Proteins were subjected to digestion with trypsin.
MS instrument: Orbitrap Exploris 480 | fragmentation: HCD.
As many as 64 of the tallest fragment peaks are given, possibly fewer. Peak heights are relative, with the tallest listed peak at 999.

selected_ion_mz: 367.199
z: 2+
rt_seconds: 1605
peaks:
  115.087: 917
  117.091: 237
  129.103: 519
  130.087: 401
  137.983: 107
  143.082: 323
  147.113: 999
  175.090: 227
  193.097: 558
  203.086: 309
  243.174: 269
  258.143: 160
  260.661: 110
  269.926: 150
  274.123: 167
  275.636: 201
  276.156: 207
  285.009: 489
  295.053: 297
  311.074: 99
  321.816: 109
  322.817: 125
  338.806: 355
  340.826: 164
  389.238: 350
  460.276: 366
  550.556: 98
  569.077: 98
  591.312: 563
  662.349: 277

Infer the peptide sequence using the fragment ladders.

For precursor m/z 367.199 and charge 2+: neutral mass 732.383 Da.

Here is the y series, read from the C-terminus and starting from water plus a proton (19.018):
y1 147.113: +128.095 = K
y2 276.156: +129.043 = E
y3 389.238: +113.082 = L/I
y4 460.276: +71.038 = A
y5 591.312: +131.036 = M
y6 662.349: +71.037 = A
Spacing between the final y ion and MH+: 71.04 = A

Start at 1.007 (a proton) and follow the b series from the N-terminus:
b2 143.082: +142.075 = tentatively A + A
b3 274.123: +131.041 = M

The match is AAMALEK (calculated mass 732.384 Da). These steps cannot tell L from I.

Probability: 99%
Fragment matches:
* 147.113 = y1
* 276.156 = y2
* 389.238 = y3
* 460.276 = y4
* 591.312 = y5
* 662.349 = y6
* 143.082 = b2
* 274.123 = b3
* 129.103 = y1-18
* 130.087 = y1-17
* 258.143 = y2-18
* 115.087 = a2
* 175.090 = int(AM-28)
* 203.086 = int(AM)